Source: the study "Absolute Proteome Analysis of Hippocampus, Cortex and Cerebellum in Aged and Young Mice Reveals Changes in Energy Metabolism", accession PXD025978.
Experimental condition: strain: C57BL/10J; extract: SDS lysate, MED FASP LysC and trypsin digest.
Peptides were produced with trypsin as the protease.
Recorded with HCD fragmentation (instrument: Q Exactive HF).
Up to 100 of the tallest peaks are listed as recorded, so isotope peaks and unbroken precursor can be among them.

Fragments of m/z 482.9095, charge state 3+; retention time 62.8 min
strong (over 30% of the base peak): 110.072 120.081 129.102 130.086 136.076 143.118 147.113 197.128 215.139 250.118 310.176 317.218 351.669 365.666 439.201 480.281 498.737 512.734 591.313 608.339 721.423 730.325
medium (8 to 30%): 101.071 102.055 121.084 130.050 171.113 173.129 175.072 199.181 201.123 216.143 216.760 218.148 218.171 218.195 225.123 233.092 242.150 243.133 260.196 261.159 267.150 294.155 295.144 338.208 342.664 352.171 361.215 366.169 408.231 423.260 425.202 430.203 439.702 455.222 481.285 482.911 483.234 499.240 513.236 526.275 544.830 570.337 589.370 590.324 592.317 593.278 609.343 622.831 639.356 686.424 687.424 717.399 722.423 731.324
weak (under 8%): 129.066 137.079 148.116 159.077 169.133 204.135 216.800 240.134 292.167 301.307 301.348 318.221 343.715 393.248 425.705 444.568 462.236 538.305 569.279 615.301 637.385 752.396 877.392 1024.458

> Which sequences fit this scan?
- DSARYHFFLYK (near certain, 99%)

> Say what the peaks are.
110.072 imm. H; 120.081 imm. F; 121.084 imm. F M+1; 129.102 y1-H2O; 130.086 y1-NH3; 136.076 imm. Y; 137.079 imm. Y M+1; 147.113 y1; 148.116 y1 M+1; 175.072 a2; 292.167 y2-H2O; 310.176 y2; 365.666 b6^2; 366.169 b6^2 M+1; 408.231 int FFL; 423.260 y3; 430.203 b4; 439.201 b7^2; 439.702 b7^2 M+1; 444.568 y10^3; 482.911 precursor^3; 512.734 b8^2; 513.236 b8^2 M+1; 569.279 b9^2; 622.831 y9^2; 717.399 y5; 730.325 b6; 731.324 b6 M+1; 877.392 b7; 1024.458 b8